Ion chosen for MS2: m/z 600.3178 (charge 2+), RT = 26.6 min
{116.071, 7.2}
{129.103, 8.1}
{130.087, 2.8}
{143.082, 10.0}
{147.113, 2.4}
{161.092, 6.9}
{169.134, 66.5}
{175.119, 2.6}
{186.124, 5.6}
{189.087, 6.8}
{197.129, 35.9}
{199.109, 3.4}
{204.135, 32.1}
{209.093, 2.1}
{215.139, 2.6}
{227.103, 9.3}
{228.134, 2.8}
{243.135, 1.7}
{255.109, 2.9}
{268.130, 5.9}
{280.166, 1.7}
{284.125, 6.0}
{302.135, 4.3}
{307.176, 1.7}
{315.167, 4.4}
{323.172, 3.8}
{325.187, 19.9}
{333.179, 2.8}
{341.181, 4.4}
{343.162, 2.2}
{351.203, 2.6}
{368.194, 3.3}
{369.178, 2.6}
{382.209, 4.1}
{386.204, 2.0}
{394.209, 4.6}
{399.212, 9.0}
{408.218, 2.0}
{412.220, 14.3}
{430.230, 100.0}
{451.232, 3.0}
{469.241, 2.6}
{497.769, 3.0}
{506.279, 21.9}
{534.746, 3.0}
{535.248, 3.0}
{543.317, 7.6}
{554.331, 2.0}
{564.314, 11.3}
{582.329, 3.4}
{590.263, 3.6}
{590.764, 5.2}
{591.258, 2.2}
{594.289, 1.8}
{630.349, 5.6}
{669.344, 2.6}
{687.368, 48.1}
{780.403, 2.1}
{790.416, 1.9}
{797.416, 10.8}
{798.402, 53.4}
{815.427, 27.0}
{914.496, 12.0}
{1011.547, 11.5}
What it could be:
1. STPVQGSIPEGK	0.99
Modifications: none
Monoisotopic mass: 1198.6194 Da
Mass error: +1.4 ppm
Neutral mass: 1198.621 Da
Order not fixed by the main ion series: S1-T2
Explained peaks: 430.230: y4, 169.134: PV-CO internal, 798.402: y8-NH3, 687.368: y7, 197.129: PV internal, 204.135: y2, 815.427: y8, 506.279: y10(2+), 325.187: PVQ internal, 412.220: y4-H2O, 914.496: y9, 1011.547: y10, 797.416: y8-H2O, 227.103: PE internal, 399.212: y8-H2O(2+), 129.103: y1-H2O, 543.317: y5, 161.092: a2, 189.087: b2, 284.125: PEG internal, 268.130: b3-H2O, 630.349: y6, 186.124: y2-H2O, 315.167: y3-H2O, 382.209: PVQG internal, 582.329: PVQGSI internal, 199.109: TP internal, 497.769: y10-NH3(2+), 228.134: VQ internal, 130.087: y1-NH3, 333.179: y3, 469.241: PVQGS internal, 147.113: y1, 209.093: PE-H2O internal, 408.218: y8(2+), 386.204: QGSI internal

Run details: Species of origin: Homo sapiens. The method of fragmentation was HCD.